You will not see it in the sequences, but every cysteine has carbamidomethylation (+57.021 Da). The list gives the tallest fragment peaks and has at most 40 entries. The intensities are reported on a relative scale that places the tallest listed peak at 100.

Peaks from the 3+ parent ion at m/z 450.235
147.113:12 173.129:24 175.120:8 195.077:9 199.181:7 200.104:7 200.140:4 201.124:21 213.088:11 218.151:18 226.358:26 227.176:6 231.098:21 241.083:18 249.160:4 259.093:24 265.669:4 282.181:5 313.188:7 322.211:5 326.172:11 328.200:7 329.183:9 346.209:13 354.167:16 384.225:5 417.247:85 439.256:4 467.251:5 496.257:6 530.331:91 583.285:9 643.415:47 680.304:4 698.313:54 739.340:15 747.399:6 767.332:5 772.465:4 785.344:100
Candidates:
1) YTISHTQLETR, 0.60
Observed mass: 1347.683 Da
Interpreted peaks:
175.120 → y1
747.399 → y6

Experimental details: Organism of origin: Homo sapiens. The sample: strain: MCF7; material: cells; extract: pan-14-3-3 immunoprecipitation. Cleaved with trypsin. MS2 spectra: HCD, acquired on Orbitrap Exploris 480.